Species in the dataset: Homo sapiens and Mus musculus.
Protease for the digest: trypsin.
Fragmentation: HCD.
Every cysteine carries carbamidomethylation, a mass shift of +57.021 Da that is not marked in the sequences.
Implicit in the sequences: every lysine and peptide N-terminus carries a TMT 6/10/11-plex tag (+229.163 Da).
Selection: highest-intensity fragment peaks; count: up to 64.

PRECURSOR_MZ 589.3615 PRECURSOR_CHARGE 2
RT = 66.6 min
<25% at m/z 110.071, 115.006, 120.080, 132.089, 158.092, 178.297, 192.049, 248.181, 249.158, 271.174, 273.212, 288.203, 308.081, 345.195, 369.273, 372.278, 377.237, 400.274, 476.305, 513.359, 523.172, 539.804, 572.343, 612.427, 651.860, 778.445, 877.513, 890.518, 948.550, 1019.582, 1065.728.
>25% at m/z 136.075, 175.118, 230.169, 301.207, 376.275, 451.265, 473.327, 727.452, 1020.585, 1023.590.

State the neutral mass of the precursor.
Using (m/z − 1.00728) × 2, the mass is 1176.708 Da.

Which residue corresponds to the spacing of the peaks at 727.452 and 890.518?
The step is 163.066; tyrosine (Y) has residue mass 163.063 and matches it.

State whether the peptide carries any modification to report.
Modifications to report: none.

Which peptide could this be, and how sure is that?
AVLVDYIR
ID confidence: confident, 99%

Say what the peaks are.
b5 727.45 | y3 451.27 | y1 175.12 | whole tag 230.17 | b1 301.21 | imm(Y) 136.08 | b3 513.36 | b2 400.27 | b6 890.52 | a1 273.21 | y7 877.51 | b4 612.43 | y2 288.20 | y6 778.45 | y2-NH3 271.17 | y1-NH3 158.09 | a2 372.28

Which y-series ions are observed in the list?
y1, y2, y3, y6 and y7.

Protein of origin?
E3 ubiquitin-protein ligase HUWE1 (HUWE1, Q7Z6Z7, Homo sapiens), residues 3983 to 3990; it is shared, with other genes numbering 1.

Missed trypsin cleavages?
None present.

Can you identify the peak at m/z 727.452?
mz=727.452; ion=b5; description=the first 5 residues (AVLVD), charge 1+